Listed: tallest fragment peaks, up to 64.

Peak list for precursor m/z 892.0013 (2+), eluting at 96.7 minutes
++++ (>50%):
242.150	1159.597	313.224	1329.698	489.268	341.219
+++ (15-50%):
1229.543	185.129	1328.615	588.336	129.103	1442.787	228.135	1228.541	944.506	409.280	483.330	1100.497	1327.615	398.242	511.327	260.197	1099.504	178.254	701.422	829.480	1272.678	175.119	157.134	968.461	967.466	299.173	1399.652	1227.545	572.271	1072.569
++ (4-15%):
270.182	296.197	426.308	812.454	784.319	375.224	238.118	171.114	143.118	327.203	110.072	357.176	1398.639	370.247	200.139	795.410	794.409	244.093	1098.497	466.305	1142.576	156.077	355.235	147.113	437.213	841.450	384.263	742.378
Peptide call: LAGVLGISQDQLVNDLK [99%]
Formula: C78H135N21O26
Calculated mass: 1781.9887 Da
Mass error: -0.4 ppm
Share of listed intensity explained: 63%
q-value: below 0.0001
Matched peaks: y1-H2O (129.103), internal LG-CO (143.118), y1 (147.113), a2 (157.134), internal LG (171.114), b2 (185.129), internal AGV (228.135), b3 (242.150), internal QD (244.093), y2 (260.197), internal GVL (270.182), a4 (313.224), internal LVN (327.203), b4 (341.219), internal DQL (357.176), y3 (375.224), a6 (483.330), y4 (489.268), b6 (511.327), y5 (588.336), y6 (701.422), y7-NH3 (812.454), y7 (829.480), y8 (944.506), y9 (1072.569), y10-NH3 (1142.576), y10 (1159.597), y11 (1272.678), y12 (1329.698), y13 (1442.787)

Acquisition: organism=Moorella thermoacetica ATCC 39073. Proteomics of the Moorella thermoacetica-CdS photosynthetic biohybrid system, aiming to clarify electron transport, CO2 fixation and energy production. Experimental condition: strain: ATCC 39073. Protein digestion was performed with trypsin. Acquired on Orbitrap Fusion Lumos with HCD.